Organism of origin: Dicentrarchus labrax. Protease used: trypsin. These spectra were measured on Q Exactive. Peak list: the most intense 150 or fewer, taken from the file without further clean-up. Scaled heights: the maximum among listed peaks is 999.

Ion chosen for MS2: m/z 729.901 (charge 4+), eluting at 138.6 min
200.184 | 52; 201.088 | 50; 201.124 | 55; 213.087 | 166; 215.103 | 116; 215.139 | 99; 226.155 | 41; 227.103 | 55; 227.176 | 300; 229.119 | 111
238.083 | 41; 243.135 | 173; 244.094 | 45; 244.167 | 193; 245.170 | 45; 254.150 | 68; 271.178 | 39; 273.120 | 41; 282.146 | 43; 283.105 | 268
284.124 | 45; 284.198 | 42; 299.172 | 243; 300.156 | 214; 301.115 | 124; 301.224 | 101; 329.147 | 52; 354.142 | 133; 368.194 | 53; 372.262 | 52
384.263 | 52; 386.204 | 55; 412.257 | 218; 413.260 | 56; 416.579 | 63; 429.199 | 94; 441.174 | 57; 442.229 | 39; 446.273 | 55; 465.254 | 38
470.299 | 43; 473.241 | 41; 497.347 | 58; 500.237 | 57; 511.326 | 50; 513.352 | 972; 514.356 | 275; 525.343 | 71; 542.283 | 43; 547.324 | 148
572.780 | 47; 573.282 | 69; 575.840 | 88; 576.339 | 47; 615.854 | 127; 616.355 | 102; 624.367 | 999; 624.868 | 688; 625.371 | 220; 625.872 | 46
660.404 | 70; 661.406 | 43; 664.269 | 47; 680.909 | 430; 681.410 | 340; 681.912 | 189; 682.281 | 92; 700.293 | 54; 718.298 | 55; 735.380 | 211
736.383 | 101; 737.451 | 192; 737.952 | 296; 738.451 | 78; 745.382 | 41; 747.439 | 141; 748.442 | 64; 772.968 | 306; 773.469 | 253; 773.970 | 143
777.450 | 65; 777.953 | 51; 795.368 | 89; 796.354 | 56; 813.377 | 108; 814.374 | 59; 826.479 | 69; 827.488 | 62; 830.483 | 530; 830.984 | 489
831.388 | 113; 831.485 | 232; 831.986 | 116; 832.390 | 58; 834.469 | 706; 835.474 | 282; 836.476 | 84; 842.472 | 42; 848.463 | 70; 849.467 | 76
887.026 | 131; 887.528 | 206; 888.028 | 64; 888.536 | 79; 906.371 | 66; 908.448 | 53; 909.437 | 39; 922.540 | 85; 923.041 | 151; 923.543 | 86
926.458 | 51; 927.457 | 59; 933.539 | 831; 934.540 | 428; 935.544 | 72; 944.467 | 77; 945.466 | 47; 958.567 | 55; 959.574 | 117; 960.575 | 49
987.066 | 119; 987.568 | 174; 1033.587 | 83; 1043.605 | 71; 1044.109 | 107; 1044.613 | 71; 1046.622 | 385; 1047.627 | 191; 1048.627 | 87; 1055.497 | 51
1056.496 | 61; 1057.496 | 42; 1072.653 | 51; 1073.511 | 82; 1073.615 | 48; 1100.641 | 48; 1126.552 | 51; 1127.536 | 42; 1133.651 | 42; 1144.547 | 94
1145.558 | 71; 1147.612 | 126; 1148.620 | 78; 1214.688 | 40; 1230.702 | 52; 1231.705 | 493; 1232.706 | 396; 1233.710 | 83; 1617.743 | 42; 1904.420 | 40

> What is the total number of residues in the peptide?
Its length is 28 residues.

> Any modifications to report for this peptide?
No.

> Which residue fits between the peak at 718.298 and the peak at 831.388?
The observed gap, 113.090, agrees with the residue mass of leucine or isoleucine (L/I), 113.084.

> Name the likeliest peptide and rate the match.
EGNASGTTLLEALDAILPPARPTDKPLR (99%)

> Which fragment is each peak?
201.088 int. EA, 201.124 int. LD-CO, 215.139 int. TL, 226.155 int. KP, 229.119 int. LD, 243.135 int. LE, 271.178 y2-NH3, 273.120 a3, 283.105 b3-H2O, 300.156 int. ALD, 301.115 b3, 354.142 b4-H2O, 416.579 y11(3+), 429.199 int. EALD, 441.174 b5-H2O, 442.229 int. PTDK, 513.352 y4, 514.356 y4+i, 575.840 y10(2+), 576.339 y10(2+)+i, 615.854 y11-NH3(2+), 616.355 y11-NH3(2+)+i, 624.367 y11(2+), 624.868 y11(2+)+i, 625.371 y11(2+)+2i, 625.872 y11(2+)+3i, 680.909 y12(2+), 681.410 y12(2+)+i, 681.912 y12(2+)+2i, 700.293 b8-H2O, 718.298 b8, 737.451 y13(2+), 737.952 y13(2+)+i, 738.451 y13(2+)+2i, 772.968 y14(2+), 773.469 y14(2+)+i, 773.970 y14(2+)+2i, 813.377 b9-H2O, 814.374 b9-H2O+i, 826.479 y7, 827.488 y7+i, 830.483 y15(2+), 830.984 y15(2+)+i, 831.388 b9, 831.485 y15(2+)+2i, 831.986 y15(2+)+3i, 832.390 b9+i, 887.026 y16(2+), 887.528 y16(2+)+i, 888.028 y16(2+)+2i, 888.536 y16(2+)+3i, 922.540 y17(2+), 923.041 y17(2+)+i, 923.543 y17(2+)+2i, 926.458 b10-H2O, 927.457 b10-H2O+i, 944.467 b10, 945.466 b10+i, 987.066 y18(2+), 987.568 y18(2+)+i, 1043.605 y19(2+), 1044.109 y19(2+)+i, 1044.613 y19(2+)+2i, 1055.497 b11-H2O, 1056.496 b11-NH3, 1057.496 b11-NH3+i, 1073.511 b11, 1133.651 y10-NH3, 1144.547 b12, 1145.558 b12+i, 1230.702 y11-NH3
Looks chimeric with: LIGQIVSSITASLR [z=2] - 227.176 b2, 284.198 b3, 412.257 b4, 446.273 y4, 525.343 b5, 547.324 y5, 660.404 y6, 747.439 y7, 834.469 y8, 933.539 y9, 1046.622 y10, 1231.705 y12